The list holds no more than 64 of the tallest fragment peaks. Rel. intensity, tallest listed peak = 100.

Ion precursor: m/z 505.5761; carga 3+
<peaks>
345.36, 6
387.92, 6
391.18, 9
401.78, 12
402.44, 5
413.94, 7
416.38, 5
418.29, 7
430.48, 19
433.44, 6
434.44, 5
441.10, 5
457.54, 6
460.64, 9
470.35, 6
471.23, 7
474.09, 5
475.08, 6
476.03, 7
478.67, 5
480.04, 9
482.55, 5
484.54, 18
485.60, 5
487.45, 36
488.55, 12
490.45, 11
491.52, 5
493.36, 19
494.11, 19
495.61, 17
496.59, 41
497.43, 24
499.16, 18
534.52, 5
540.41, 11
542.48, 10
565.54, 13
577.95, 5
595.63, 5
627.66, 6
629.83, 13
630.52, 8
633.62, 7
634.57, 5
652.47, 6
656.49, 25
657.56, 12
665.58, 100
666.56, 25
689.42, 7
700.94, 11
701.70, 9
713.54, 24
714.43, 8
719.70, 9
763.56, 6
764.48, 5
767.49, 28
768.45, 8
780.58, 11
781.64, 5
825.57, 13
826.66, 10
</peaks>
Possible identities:
  GKQEVM[Oxidation]IGYSDSGK (confidence 0.90)
PTMs: oxidation on M6
Chemical formula: C63H103N17O24S
Calculated monoisotopic mass: 1513.7083 Da
Error: -1.2 ppm
Cleavages seen: 6 of 13
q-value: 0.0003
Order not fixed by the main ion series: G1-K2, Q3-V5, S10-K14
Fragment ions:
<peaks>
345.36, 6 <n/a>
387.92, 6 <n/a>
391.18, 9 <n/a>
401.78, 12 <n/a>
402.44, 5 <n/a>
413.94, 7 <y8 2+>
416.38, 5 <n/a>
418.29, 7 <n/a>
430.48, 19 <b8 2+>
433.44, 6 <n/a>
434.44, 5 <n/a>
441.10, 5 <n/a>
457.54, 6 <n/a>
460.64, 9 <n/a>
470.35, 6 <n/a>
471.23, 7 <n/a>
474.09, 5 <n/a>
475.08, 6 <n/a>
476.03, 7 <n/a>
478.67, 5 <n/a>
480.04, 9 <n/a>
482.55, 5 <n/a>
484.54, 18 <n/a>
485.60, 5 <n/a>
487.45, 36 <y9 2+>
488.55, 12 <n/a>
490.45, 11 <n/a>
491.52, 5 <n/a>
493.36, 19 <y5>
494.11, 19 <n/a>
495.61, 17 <n/a>
496.59, 41 <n/a>
497.43, 24 <n/a>
499.16, 18 <n/a>
534.52, 5 <n/a>
540.41, 11 <n/a>
542.48, 10 <b5>
565.54, 13 <n/a>
577.95, 5 <n/a>
595.63, 5 <n/a>
627.66, 6 <n/a>
629.83, 13 <n/a>
630.52, 8 <n/a>
633.62, 7 <n/a>
634.57, 5 <n/a>
652.47, 6 <n/a>
656.49, 25 <y6 or b12 2+>
657.56, 12 <n/a>
665.58, 100 <y12 2+>
666.56, 25 <n/a>
689.42, 7 <b6>
700.94, 11 <n/a>
701.70, 9 <n/a>
713.54, 24 <y7>
714.43, 8 <y7 iso1>
719.70, 9 <n/a>
763.56, 6 <n/a>
764.48, 5 <n/a>
767.49, 28 <n/a>
768.45, 8 <n/a>
780.58, 11 <n/a>
781.64, 5 <n/a>
825.57, 13 <n/a>
826.66, 10 <n/a>
</peaks>

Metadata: Sample species: Selaginella moellendorffii. Native extract in Tris/NaCl/NP40 buffer; SEC or triple-column ion exchange (PolyWax, PolyWax, PolyCAT) HPLC fractionation; SP3 or ultrafiltration buffer exchange, reduction/alkylation, trypsin digest, C18 desalting; 75 min data-dependent LC-MS/MS on Orbitrap Fusion/Lumos. Experimental condition: run type: fraction series; material: green tissue; extract: native protein extract, size exclusion chromatography; fraction: SEC fraction 06. Cleavage enzyme: trypsin. Mass spectrometer used: Orbitrap Fusion Lumos. Low-resolution MS/MS; allow 0.5 m/z on fragment masses.